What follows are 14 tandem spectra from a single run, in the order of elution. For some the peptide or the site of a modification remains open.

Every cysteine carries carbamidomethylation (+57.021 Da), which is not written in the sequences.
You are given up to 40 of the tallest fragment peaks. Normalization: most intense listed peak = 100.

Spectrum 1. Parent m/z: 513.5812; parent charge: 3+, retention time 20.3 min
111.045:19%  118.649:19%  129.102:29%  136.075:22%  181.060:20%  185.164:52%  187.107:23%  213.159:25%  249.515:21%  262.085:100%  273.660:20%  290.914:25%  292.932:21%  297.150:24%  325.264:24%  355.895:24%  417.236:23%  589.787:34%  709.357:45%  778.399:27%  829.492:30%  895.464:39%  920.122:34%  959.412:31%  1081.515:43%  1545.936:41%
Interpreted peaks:
| m/z | ion |
|---|---|
| 136.08 | Imm-Y |
| 262.09 | b2 |
| 589.79 | y10++ |
| 709.36 | y5 |
| 895.46 | y7 |
| 1081.52 | y9 |
What it could be:
1. NM(+15.99)VPGESVYNEKR (prob. 0.85)
2. another sequence or form (prob. 0.15)
Mods: oxidation on M2
Precursor error: +1.5 ppm
Residues whose order the peaks leave open: N1-M2, G5-E6, S7-V8, Y9-R13

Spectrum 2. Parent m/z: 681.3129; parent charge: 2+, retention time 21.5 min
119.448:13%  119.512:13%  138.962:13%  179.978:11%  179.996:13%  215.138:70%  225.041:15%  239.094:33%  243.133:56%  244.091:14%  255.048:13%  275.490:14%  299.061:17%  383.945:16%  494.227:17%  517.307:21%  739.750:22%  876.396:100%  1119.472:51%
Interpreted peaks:
| m/z | ion |
|---|---|
| 215.14 | a2 |
| 243.13 | b2 |
| 244.09 | internal EN |
| 494.23 | y8-H2O++ |
| 517.31 | y4 |
| 876.40 | y7 |
| 1119.47 | y9 |
What it could be:
1. LENEDEDTQIR (prob. 0.70)
2. another sequence or form (prob. 0.30)

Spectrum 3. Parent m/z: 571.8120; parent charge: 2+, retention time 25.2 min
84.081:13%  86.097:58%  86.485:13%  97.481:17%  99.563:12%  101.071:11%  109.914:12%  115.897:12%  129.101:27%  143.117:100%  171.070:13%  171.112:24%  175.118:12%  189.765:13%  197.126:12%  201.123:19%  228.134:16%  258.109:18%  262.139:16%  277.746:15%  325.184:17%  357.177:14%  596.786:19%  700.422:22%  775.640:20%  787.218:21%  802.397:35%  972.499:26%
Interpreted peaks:
| m/z | ion |
|---|---|
| 84.08 | Imm-K-NH3 |
| 86.10 | Imm-L/I |
| 101.07 | Imm-Q |
| 129.10 | y1-H2O |
| 143.12 | a2 |
| 171.11 | b2 |
| 228.13 | b3 |
| 262.14 | y2 |
| 357.18 | internal QID |
| 802.40 | y7 |
| 972.50 | y9 |
What it could be:
1. AVGLNQGQIDK (prob. 0.70)
2. another sequence or form (prob. 0.30)

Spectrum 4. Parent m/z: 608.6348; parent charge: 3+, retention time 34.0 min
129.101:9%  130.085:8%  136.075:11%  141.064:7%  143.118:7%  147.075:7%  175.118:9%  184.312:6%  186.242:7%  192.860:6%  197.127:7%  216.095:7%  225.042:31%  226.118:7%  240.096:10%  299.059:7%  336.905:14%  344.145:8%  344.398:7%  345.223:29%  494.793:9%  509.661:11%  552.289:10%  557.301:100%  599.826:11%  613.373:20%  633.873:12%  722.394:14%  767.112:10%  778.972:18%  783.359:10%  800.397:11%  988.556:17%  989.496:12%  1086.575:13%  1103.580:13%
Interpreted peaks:
| m/z | ion |
|---|---|
| 143.12 | a2 |
| 175.12 | y1 |
| 345.22 | y3 |
| 557.30 | y5 |
| 783.36 | y7-NH3 |
| 800.40 | y7 |
What it could be:
1. LGSIHDVQSSQDPDGLR (prob. 0.90)
Mods: none
Precursor error: +0.9 ppm
Residues whose order the peaks leave open: L1-S10, Q11-D12, P13-D14, G15-L16

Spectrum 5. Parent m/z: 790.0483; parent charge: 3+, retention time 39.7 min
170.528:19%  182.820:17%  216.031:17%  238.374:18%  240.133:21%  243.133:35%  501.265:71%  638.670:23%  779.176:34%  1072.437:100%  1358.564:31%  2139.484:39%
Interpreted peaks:
| m/z | ion |
|---|---|
| 243.13 | b2 |
| 501.27 | y4 |
| 1072.44 | y9 |
What it could be:
1. IENPNKPILYNPDDDEPEQK (prob. 0.60)
2. another sequence or form (prob. 0.40)

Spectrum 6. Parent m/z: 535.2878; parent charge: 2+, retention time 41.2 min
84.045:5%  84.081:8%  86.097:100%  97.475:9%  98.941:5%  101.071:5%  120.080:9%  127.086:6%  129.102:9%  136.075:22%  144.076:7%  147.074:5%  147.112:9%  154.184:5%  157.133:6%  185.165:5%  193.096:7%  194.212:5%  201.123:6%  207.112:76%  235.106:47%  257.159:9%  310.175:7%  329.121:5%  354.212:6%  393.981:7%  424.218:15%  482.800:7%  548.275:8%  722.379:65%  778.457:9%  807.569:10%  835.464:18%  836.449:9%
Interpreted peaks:
| m/z | ion |
|---|---|
| 84.05 | Imm-Q-NH3 |
| 84.08 | Imm-K-NH3 |
| 86.10 | Imm-L/I |
| 101.07 | Imm-Q |
| 120.08 | Imm-F |
| 129.10 | y1-H2O |
| 136.08 | Imm-Y |
| 147.11 | y1 |
| 207.11 | a2 |
| 235.11 | b2 |
| 310.18 | y2 |
| 424.22 | y3 |
| 722.38 | y6 |
| 835.46 | y7 |
What it could be:
1. SFIAQVNYK (prob. 0.85)
2. another sequence or form (prob. 0.15)
Mods: none
Precursor error: +0.6 ppm
Source protein: Uncharacterized protein (GSPATT00016165001, A0DE56)
Position in protein: 378-386
Residues whose order the peaks leave open: S1-F2, A4-V6

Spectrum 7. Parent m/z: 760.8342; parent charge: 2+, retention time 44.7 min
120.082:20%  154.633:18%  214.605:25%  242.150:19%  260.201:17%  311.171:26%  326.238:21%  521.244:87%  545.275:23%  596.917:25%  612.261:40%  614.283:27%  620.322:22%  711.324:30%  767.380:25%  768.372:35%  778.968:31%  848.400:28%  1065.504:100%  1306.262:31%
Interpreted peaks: nothing assigned
What it could be: none found

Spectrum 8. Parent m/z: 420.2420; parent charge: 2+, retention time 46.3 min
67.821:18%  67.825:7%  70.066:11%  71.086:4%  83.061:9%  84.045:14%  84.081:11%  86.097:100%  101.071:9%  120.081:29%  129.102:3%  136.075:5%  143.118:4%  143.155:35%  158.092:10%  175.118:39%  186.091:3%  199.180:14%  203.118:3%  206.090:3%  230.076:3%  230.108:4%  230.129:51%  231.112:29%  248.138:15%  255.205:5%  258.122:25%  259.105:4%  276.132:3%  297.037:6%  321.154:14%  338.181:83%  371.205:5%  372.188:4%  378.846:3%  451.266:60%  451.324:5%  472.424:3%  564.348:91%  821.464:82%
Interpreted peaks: nothing assigned
What it could be: unknown

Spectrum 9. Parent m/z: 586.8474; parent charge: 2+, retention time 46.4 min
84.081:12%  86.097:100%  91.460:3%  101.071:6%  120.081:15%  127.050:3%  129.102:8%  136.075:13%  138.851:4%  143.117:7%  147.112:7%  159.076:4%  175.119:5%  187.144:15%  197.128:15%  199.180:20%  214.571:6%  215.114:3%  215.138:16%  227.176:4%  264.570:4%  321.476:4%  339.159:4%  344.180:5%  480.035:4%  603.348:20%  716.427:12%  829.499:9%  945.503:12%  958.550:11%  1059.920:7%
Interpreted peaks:
| m/z | ion |
|---|---|
| 84.08 | Imm-K-NH3 |
| 86.10 | Imm-L/I |
| 129.10 | y1-H2O |
| 147.11 | y1 |
| 187.14 | a2 |
| 197.13 | b2-H2O |
| 199.18 | internal II-CO |
| 215.14 | b2 |
| 227.18 | internal II |
| 344.18 | b3 |
| 603.35 | y6 |
| 716.43 | y7 |
| 958.55 | y9 |
What it could be:
1. ITEIISNAALK (prob. 0.90)
Mods: none
Precursor error: -0.8 ppm
Source protein: beta-ketoacyl-[acyl-carrier-protein] synthase I (GSPATT00022935001, A0E395)
Position in protein: 109-119
Residues whose order the peaks leave open: I1-T2, S6-L10

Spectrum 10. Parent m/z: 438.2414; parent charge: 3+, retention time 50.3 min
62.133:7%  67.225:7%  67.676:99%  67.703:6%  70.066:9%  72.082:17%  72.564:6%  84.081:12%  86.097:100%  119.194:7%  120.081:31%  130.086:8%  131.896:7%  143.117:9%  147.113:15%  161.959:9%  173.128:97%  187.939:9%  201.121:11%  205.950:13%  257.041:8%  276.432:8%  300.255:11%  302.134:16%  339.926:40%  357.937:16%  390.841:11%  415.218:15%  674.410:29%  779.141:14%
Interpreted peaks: nothing assigned
What it could be: unknown

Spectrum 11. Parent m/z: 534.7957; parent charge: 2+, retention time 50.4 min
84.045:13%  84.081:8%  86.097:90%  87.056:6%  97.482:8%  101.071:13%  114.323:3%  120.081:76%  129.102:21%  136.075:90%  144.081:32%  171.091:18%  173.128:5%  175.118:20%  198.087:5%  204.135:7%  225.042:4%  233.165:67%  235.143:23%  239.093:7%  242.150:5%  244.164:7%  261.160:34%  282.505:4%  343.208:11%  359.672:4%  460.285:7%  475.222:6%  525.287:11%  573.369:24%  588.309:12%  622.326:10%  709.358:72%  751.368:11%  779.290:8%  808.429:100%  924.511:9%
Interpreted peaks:
| m/z | ion |
|---|---|
| 86.10 | Imm-L/I |
| 87.06 | Imm-N |
| 120.08 | Imm-F |
| 136.08 | Imm-Y |
| 175.12 | y1 |
| 233.17 | a2 |
| 261.16 | b2 |
| 622.33 | y5 |
| 709.36 | y6 |
| 808.43 | y7 |
What it could be:
1. FLVSNGYLR (prob. 0.75)
2. another sequence or form (prob. 0.25)

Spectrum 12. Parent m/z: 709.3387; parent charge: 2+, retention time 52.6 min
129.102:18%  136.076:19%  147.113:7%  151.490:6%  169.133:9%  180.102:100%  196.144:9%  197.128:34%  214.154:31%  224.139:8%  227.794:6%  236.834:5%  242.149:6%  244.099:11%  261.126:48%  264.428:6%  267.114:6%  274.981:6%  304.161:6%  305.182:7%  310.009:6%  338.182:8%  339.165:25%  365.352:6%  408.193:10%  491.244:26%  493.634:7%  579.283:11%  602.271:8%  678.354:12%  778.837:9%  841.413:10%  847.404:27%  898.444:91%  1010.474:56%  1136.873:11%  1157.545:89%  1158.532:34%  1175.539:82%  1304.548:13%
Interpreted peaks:
| m/z | ion |
|---|---|
| 129.10 | y1-H2O |
| 136.08 | Imm-Y |
| 147.11 | y1 |
| 197.13 | b2-CH4SO |
| 261.13 | b2 |
| 305.18 | y3 |
| 408.19 | b3 |
| 491.24 | y5 |
| 579.28 | y10++ |
| 602.27 | y6-NH3 |
| 847.40 | y8 |
| 1010.47 | y9 |
| 1157.55 | y10 |
What it could be:
1. LM(+15.99)FYDLQGEGTK (prob. 0.90)
Mods: oxidation on M2
Precursor error: +2.3 ppm
Source protein: Lysine--tRNA ligase (GSPATT00013037001, A0D3D4)
Position in protein: 164-175
Residues whose order the peaks leave open: L1-M2, D5-Q7, G8-E9, G10-T11

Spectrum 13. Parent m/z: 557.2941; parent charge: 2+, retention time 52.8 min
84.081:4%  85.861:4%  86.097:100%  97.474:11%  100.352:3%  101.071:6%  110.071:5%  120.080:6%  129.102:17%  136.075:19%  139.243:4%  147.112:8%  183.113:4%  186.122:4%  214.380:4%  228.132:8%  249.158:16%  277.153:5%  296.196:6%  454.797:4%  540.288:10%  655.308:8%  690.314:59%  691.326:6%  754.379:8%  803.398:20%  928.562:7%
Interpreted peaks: nothing assigned
What it could be: none found

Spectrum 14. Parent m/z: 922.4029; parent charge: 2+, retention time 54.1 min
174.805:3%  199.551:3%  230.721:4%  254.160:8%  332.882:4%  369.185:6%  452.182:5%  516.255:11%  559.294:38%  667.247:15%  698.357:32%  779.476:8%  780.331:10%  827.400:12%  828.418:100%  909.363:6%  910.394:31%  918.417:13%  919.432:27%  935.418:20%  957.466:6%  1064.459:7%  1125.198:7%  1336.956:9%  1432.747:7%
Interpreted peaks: nothing assigned
What it could be: unknown

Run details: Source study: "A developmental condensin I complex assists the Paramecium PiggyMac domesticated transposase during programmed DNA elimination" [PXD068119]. Source organism: Paramecium tetraurelia. The study asks how the Paramecium PiggyMac (Pgm) domesticated transposase and its PgmL partners are targeted during programmed DNA elimination. Proximity labelling proteomes of Pgm and PgmL4a revealed condensin I subunits, and immunoprecipitations of a developmental condensin tested its physical links to the cleavage machinery. Digestion was done with trypsin. Instrument | timsTOF Pro 2.